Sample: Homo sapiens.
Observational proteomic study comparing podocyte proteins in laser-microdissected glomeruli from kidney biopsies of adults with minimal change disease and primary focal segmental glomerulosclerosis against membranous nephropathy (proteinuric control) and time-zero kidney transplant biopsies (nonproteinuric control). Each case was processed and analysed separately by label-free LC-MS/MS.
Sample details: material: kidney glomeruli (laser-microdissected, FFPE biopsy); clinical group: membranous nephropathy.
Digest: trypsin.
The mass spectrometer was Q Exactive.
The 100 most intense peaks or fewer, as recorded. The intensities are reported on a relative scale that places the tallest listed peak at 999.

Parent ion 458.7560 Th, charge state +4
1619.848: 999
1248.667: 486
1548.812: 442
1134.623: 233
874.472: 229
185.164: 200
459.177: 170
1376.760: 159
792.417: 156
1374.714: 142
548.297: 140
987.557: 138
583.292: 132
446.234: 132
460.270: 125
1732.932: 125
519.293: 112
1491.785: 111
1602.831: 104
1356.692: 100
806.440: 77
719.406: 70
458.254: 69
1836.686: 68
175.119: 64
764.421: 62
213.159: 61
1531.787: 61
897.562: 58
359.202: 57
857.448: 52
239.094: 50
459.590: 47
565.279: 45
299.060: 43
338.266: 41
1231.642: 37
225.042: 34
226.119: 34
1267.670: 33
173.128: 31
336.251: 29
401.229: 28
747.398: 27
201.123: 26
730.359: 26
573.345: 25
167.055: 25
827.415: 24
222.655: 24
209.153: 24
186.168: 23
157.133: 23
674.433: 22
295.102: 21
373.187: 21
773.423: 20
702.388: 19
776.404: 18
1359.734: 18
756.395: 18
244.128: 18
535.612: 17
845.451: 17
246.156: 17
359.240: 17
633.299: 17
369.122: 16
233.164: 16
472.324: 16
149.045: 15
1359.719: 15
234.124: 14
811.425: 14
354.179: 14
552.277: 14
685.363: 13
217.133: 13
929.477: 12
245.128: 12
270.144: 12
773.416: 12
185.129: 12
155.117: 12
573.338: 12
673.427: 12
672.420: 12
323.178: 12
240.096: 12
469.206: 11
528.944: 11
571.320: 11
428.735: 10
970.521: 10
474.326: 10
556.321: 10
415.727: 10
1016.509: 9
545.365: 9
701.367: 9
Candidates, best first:
#1 VLAGDKNFITAEELRR (prob. 99%)
Modifications: none; Precursor error: -0.2 ppm; Cleavages seen: 14 of 15; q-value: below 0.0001; Protein: Alpha-actinin-4 (ACTN4, O43707); Protein positions: 854-869; Residues the ladder does not order: L14-R15
Peaks accounted for: [(175.119, "y1 +R"), (222.655, "y3++ +LR"), (573.345, "y4 +E"), (702.388, "y5 +E"), (773.423, "y6 +A"), (874.472, "y7 +T"), (987.557, "y8 +I"), (1134.623, "y9 +F"), (1248.667, "y10 +N"), (1376.760, "y11 +K"), (1491.785, "y12 +D"), (1548.812, "y13 +G"), (1619.848, "y14 +A"), (1732.932, "y15 +L"), (213.159, "b2 +VL"), (845.451, "b8"), (556.321, "y4-NH3"), (685.363, "y5-NH3"), (756.395, "y6-NH3"), (857.448, "y7-NH3"), (428.735, "y7-H2O++"), (970.521, "y8-NH3"), (1231.642, "y10-NH3"), (1359.734, "y11-NH3"), (1531.787, "y13-NH3"), (1602.831, "y14-NH3"), (185.164, "a2"), (157.133, "int LA-CO"), (185.129, "int LA"), (244.128, "int DK"), (186.168, "a2 isotope")]